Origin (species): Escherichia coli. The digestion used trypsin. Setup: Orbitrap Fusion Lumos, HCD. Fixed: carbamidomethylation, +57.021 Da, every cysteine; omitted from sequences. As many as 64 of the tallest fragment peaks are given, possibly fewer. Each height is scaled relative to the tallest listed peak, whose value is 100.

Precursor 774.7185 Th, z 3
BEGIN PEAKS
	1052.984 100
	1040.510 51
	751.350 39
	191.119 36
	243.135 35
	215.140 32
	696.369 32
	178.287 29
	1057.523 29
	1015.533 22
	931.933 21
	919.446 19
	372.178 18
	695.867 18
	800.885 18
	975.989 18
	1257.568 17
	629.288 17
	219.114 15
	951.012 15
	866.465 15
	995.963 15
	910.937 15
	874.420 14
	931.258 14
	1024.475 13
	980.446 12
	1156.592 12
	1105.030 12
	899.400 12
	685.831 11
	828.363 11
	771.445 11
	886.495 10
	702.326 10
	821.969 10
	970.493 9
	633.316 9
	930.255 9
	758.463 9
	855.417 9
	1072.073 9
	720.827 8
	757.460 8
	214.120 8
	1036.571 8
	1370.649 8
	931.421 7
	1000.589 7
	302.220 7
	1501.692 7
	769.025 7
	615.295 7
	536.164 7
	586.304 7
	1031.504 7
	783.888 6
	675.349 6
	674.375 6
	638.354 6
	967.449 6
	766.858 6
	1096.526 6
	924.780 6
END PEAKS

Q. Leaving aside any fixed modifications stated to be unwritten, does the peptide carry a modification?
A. Yes, the peptide is modified: methylation on E6.

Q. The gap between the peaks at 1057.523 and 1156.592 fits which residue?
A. They sit 99.069 apart, and that matches valine (V) (residue mass 99.068).

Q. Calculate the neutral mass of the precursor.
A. That works out to 2321.134 Da: (m/z − 1.00728) × 3.

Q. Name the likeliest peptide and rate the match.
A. LEEIQE[Methyl]CHLVSGDFDYLLK - 90%

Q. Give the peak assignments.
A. 215.140 [a2], 243.135 [b2], 372.178 [b3], 633.316 [b10^2], 783.888 [y13^2], 855.417 [y14^2], 910.937 [y15-NH3^2], 919.446 [y15^2], 970.493 [y8], 975.989 [y16^2], 1031.504 [y17-H2O^2], 1040.510 [y17^2], 1057.523 [y9], 1096.526 [y18-NH3^2], 1105.030 [y18^2], 1156.592 [y10]

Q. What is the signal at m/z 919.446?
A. The peak at m/z 919.446 is the ion y15^2, which here means the last 15 residues (QECHLVSGDFDYLLK), charge 2+.